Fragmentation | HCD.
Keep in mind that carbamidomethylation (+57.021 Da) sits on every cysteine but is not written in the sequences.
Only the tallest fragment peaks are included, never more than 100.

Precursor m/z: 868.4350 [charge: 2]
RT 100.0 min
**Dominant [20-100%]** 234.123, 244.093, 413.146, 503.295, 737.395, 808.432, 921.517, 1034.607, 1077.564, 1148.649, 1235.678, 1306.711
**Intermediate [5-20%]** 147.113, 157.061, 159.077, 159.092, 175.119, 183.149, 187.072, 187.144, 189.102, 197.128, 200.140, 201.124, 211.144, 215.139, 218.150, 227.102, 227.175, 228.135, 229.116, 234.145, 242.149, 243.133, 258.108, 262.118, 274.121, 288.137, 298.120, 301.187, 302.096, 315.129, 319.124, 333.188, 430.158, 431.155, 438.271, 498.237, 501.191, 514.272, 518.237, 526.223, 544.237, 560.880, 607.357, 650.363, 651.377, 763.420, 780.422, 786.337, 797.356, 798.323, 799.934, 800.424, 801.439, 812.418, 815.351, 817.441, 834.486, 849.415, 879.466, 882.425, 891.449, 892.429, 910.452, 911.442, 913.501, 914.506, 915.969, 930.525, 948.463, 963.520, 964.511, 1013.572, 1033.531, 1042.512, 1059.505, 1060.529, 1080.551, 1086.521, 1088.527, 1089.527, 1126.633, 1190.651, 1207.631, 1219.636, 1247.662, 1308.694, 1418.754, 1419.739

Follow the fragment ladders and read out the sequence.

The precursor has m/z 868.4350 and charge 2+, which gives a neutral mass of 1734.855 Da.

y series, C-terminal residue first, counted from water plus a proton (19.018):
y1 175.119: +156.101 = R
y3 333.188: +158.069 = perhaps A + S, or G + T (order unknown)
y5 503.295: +170.107 = perhaps A + V, or G + L/I (order unknown)
y6 650.363: +147.068 = F
y7 737.395: +87.032 = S
y8 808.432: +71.037 = A
y9 921.517: +113.085 = L/I
y10 1034.607: +113.090 = L/I
y11 1148.649: +114.042 = N
y12 1235.678: +87.029 = S
y13 1306.711: +71.033 = A
From the last y ion to the intact peptide (MH+): 429.15 = a gap, not read here

b series read N-terminus first; origin at a proton (1.007):
b(n) 187.072: +186.065 = perhaps W, or A + D, or E + G (order unknown)
b(n) 302.096: +115.024 = D
b(n) 430.158: +128.062 = Q
b(n) 501.191: +71.033 = A
b(n) 815.351: +314.160 = perhaps K + W (order unknown)

From these steps alone: {186.065}DQASNLLASF{170.107}{158.069}R. L = Leu or Ile.

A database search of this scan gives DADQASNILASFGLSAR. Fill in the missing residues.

- DA: calculated 186.064, observed 186.065
- GL: calculated 170.106, observed 170.107
- SA: calculated 158.069, observed 158.069
Whole peptide: calculated 1734.854 Da, measured 1734.855.

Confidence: 99%
Ion assignments:
y9	921.517
y8	808.432
y12	1235.678
y7	737.395
y13	1306.711
y10	1034.607
y11	1148.649
int. DQ	244.093
y5	503.295
b5	501.191
b8	815.351
y6	650.363
y1	175.119
b2	187.072
y3	333.188
int. LS	201.124
b4	430.158
b3	302.096
b8-17	798.323
a2	159.077
int. NI	228.135
int. ADQ	315.129
int. NI-28	200.140
int. IL	227.175